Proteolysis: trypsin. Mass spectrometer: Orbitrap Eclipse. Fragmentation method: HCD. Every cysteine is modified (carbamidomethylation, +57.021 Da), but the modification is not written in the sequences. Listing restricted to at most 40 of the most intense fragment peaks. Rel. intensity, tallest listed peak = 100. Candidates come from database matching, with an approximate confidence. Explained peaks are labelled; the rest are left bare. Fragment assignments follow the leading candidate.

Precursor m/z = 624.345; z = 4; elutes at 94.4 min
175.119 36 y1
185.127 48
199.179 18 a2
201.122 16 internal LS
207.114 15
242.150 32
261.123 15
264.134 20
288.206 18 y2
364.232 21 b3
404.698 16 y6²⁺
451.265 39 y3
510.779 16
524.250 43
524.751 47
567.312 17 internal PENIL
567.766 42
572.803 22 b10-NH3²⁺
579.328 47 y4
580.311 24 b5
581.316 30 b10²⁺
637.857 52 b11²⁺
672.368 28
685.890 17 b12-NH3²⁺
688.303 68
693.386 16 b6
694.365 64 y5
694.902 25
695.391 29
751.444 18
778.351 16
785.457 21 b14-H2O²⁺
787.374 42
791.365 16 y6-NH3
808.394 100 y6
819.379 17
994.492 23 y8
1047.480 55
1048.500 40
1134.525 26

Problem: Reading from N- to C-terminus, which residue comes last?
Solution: R = arginine.

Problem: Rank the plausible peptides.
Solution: IIHTDIKPENILLSVNDQYIR [0.99]

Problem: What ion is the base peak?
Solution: m/z 808.394 corresponds to y6, i.e. the last 6 residues (NDQYIR), charge 1+.

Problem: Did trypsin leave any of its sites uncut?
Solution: None.

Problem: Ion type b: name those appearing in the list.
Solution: b3, b5, b6, b10 and b11.

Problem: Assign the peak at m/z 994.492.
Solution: You are looking at y8 at m/z 994.492, which corresponds to the last 8 residues (SVNDQYIR), charge 1+.